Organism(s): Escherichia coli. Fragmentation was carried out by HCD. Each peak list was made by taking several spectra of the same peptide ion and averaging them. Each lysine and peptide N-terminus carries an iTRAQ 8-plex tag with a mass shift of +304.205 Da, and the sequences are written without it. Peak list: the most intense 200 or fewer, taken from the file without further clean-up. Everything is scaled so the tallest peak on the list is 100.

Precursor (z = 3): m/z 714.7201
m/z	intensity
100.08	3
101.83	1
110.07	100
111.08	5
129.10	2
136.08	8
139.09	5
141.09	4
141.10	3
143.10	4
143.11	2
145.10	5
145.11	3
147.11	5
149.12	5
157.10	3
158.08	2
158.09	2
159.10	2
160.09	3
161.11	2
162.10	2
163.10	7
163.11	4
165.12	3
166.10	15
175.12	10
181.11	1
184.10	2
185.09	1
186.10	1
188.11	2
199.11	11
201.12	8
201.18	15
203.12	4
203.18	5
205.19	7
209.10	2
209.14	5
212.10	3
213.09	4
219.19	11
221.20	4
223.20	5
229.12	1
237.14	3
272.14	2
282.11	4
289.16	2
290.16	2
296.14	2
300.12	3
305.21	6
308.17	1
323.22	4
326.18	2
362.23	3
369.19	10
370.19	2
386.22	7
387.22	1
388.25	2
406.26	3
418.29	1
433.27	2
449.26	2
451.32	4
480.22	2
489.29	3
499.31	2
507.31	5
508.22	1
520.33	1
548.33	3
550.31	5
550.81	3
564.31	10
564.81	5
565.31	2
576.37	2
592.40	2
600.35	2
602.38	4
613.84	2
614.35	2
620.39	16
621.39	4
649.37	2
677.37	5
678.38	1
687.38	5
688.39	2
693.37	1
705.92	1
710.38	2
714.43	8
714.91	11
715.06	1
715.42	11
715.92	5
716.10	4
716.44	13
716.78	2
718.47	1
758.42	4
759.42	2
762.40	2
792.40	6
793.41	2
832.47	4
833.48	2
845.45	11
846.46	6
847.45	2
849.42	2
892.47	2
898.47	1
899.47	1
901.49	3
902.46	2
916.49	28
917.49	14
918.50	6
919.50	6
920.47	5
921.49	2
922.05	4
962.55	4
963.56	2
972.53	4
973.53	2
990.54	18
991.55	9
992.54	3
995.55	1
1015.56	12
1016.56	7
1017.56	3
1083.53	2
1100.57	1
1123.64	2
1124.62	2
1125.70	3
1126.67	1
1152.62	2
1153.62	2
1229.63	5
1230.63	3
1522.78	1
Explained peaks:
- y1 +R, 175.12
- y2 +N, 289.16
- y3 +P, 386.22
- y4 +I, 499.31
- y5 +T, 600.35
- y6 +S, 687.38
- y7 +A, 758.42
- y8 +S, 845.45
- y9 +A, 916.49
- y10 +V, 1015.56
- y11 +H, 1152.62
- y15, 1522.78
- b1 +T, 406.26
- b2 +T, 507.31
- b3 +L, 620.39
- b5 +PD, 832.47
- b6 +S, 919.50
- b7 +A, 990.54
- b8(2+) +H, 564.31
- b9(2+) +V, 613.84
- b10(2+) +A, 649.37
- y1-NH3, 158.09
- y2-NH3, 272.14
- y3-NH3, 369.19
- y9-H2O, 898.47
- y9-NH3, 899.47
- b2-H2O, 489.29
- b3-H2O, 602.38
- b6-H2O, 901.49
- b7-H2O, 972.53
- a3, 592.40
- a7, 962.55
- int(AH-CO), 181.11
- int(PD-CO), 185.09
- int(AH), 209.10
- int(HV-CO), 209.14
- int(PN), 212.10
- int(PD), 213.09
- int(HV), 237.14
- int(PDS-H2O), 282.11
- int(SAH), 296.14
- int(PDS), 300.12
- int(AHV), 308.17
- int(PDSAH), 508.22
- Imm-H, 110.07
- cleaved tag, 305.21
- Imm-H isotope, 111.08
- y3-NH3 isotope, 370.19
- y3 isotope, 387.22
- b8(2+) isotope, 564.81
- b8(2+) 2nd isotope, 565.31
- b9(2+) isotope, 614.35
- b3 isotope, 621.39
- y6 isotope, 688.39
- y7 isotope, 759.42
- b5 isotope, 833.48
- y8 isotope, 846.46
- y8 2nd isotope, 847.45
- y9 isotope, 917.49
- y9 2nd isotope, 918.50
- a7 isotope, 963.56
- b7-H2O isotope, 973.53
- b7 isotope, 991.55
- b7 2nd isotope, 992.54
- y10 isotope, 1016.56
- y10 2nd isotope, 1017.56
- y11 isotope, 1153.62
Assignment: TTLPDSAHVASASTIPNR (prob. 99%)
Modifications: only the fixed ones; Theoretical neutral mass: 2141.1383 Da; Bond coverage: 16 of 17; Organism: Escherichia coli